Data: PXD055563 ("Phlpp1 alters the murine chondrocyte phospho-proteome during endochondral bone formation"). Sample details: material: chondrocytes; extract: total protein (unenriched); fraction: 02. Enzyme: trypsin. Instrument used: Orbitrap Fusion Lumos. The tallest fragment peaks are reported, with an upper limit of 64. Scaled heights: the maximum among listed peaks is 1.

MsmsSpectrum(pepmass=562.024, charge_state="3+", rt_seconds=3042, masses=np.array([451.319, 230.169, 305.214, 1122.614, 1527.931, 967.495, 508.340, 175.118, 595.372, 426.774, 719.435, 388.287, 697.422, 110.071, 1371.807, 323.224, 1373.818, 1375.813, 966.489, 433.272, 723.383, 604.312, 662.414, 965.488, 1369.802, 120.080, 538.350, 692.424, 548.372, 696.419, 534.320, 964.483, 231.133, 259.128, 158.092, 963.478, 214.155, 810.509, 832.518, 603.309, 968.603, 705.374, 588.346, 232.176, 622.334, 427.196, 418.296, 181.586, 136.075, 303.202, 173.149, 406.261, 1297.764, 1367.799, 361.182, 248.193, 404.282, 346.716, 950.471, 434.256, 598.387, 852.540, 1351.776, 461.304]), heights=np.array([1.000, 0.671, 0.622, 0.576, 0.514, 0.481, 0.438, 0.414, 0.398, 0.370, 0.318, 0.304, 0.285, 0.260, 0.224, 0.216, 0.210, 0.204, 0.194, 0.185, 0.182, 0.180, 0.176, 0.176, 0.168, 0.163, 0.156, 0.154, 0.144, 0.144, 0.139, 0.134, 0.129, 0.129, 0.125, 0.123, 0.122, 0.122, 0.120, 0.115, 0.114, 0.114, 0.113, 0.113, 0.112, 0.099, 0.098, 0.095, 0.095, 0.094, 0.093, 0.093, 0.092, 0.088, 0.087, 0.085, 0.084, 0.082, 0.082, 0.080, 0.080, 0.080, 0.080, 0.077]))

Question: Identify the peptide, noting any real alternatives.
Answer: [TMTpro]-K[TMTpro]DIGPNK[TMTpro] (95%)

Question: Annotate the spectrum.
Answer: 305.214 cleaved tag | 426.774 b2(2+) | 451.319 y1 | 662.414 y3 | 719.435 y4 | 832.518 y5 | 852.540 b2

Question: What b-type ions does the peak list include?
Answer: b2.